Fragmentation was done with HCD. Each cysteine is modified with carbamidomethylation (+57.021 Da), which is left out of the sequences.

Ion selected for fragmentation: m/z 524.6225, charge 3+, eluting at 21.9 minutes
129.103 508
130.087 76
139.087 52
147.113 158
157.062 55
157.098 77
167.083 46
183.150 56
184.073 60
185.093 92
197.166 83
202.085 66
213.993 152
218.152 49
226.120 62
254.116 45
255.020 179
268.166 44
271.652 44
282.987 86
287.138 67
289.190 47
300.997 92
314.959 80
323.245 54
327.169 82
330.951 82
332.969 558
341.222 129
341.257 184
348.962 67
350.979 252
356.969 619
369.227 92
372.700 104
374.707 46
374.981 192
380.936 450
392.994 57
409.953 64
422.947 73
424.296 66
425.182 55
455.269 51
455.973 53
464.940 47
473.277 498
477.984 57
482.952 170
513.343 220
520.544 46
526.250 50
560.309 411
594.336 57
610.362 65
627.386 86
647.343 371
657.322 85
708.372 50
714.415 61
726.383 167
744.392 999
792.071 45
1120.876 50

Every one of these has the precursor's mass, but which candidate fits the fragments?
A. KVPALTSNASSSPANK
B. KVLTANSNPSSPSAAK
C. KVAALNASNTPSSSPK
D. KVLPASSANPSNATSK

Final answer: B, KVLTANSNPSSPSAAK. Matching b and y ions: 1 for A, 12 for B, 1 for C and 2 for D.

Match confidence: confident
Explained peaks: y1 = 147.113; y2 = 218.152; y3 = 289.190; y5 = 473.277; y6 = 560.309; y7 = 647.343; y8 = 744.392; y8^2 = 372.700; b3 = 341.257; b5 = 513.343; b6 = 627.386; b7 = 714.415; y1-H2O = 129.103; y1-NH3 = 130.087; y5-H2O = 455.269; y6-H2O^2 = 271.652; y8-H2O = 726.383; b3-H2O = 323.245; b4-H2O = 424.296; b6-NH3 = 610.362; int(PS-CO) = 157.098; int(PS-H2O) = 167.083; int(NS-H2O) = 184.073; int(PS) = 185.093; int(NS) = 202.085; int(TAN) = 287.138; int(PSAA) = 327.169